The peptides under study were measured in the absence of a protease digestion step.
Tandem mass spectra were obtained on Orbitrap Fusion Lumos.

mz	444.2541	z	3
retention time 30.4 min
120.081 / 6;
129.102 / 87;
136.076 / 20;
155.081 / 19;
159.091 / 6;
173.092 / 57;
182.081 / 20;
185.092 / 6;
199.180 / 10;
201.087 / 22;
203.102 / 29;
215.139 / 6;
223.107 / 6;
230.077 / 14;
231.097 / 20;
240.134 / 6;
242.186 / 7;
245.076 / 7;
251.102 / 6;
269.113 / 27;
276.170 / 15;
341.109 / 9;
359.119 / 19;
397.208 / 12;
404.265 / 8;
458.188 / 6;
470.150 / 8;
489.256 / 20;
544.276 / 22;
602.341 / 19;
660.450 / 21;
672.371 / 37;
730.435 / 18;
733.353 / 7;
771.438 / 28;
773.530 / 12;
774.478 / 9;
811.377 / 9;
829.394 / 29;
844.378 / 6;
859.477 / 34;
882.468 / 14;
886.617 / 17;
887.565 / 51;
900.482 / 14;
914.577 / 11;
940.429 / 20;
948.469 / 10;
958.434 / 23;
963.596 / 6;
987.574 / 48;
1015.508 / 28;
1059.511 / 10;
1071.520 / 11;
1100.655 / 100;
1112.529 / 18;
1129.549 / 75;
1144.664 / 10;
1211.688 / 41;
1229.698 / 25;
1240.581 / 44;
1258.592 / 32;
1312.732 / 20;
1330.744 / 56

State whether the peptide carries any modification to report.
No, there is none to report.

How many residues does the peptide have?
Residues: 10.

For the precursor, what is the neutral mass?
1329.740 Da, calculated as (m/z − 1.00728) × 3.

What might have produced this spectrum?
TELKEKIQRW, almost certain, 99%

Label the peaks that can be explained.
- y3, 489.256
- y4, 602.341
- y5, 730.435
- y6, 859.477
- y7, 987.574
- y8, 1100.655
- y9, 1229.698
- b2, 231.097
- y9-H2O, 1211.688
- a2, 203.102
- precursor, 1330.744
- imm. W, 159.091
Likely interfering peptide: AENDEVKFKSY (3+), giving y1 182.081, b2 201.087, y2 269.113, y3 397.208, y4 544.276, y5 672.371, y6 771.438, y7 900.482, y8 1015.508, y9 1129.549, y10 1258.592